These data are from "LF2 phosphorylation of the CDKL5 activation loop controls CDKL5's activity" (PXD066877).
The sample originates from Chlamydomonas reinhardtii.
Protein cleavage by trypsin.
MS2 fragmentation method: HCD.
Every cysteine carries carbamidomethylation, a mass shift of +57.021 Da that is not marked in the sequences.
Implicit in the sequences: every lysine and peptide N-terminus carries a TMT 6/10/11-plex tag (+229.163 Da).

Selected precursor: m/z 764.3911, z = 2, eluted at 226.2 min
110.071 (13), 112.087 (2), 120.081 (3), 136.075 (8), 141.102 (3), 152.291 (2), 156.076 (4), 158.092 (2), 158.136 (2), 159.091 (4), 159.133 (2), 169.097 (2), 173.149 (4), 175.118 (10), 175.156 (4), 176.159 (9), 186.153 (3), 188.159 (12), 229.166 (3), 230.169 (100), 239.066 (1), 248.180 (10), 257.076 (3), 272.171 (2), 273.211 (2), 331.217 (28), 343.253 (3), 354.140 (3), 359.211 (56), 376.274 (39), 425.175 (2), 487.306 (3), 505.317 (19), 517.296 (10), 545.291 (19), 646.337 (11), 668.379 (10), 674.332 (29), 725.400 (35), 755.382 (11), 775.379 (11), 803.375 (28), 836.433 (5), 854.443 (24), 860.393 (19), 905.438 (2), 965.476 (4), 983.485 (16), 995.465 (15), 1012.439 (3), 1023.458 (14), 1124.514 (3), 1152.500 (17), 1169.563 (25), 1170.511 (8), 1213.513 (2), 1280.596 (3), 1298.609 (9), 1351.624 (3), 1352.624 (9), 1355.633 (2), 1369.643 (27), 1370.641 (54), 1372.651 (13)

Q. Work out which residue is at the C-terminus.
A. Lysine [K].

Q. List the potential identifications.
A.
#1 EWEEGYEK (almost certain, 99%)

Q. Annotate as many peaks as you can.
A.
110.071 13 ?
112.087 2 ?
120.081 3 ?
136.075 8 imm. Y
141.102 3 ?
152.291 2 ?
156.076 4 ?
158.092 2 ?
158.136 2 ?
159.091 4 imm. W
159.133 2 ?
169.097 2 ?
173.149 4 ?
175.118 10 ?
175.156 4 ?
176.159 9 ?
186.153 3 ?
188.159 12 ?
229.166 3 ?
230.169 100 intact tag
239.066 1 ?
248.180 10 ?
257.076 3 ?
272.171 2 ?
273.211 2 ?
331.217 28 a1+
343.253 3 ?
354.140 3 ?
359.211 56 b1+
376.274 39 y1+
425.175 2 ?
487.306 3 y2-H2O+
505.317 19 y2+
517.296 10 a2+
545.291 19 b2+
646.337 11 a3+
668.379 10 y3+
674.332 29 b3+
725.400 35 y4+
755.382 11 prec-H2O++
775.379 11 a4+
803.375 28 b4+
836.433 5 y5-H2O+
854.443 24 y5+
860.393 19 b5+
905.438 2 ?
965.476 4 y6-H2O+
983.485 16 y6+
995.465 15 a6+
1012.439 3 ?
1023.458 14 b6+
1124.514 3 ?
1152.500 17 b7+
1169.563 25 y7+
1170.511 8 ?
1213.513 2 ?
1280.596 3 ?
1298.609 9 ?
1351.624 3 ?
1352.624 9 ?
1355.633 2 ?
1369.643 27 ?
1370.641 54 ?
1372.651 13 ?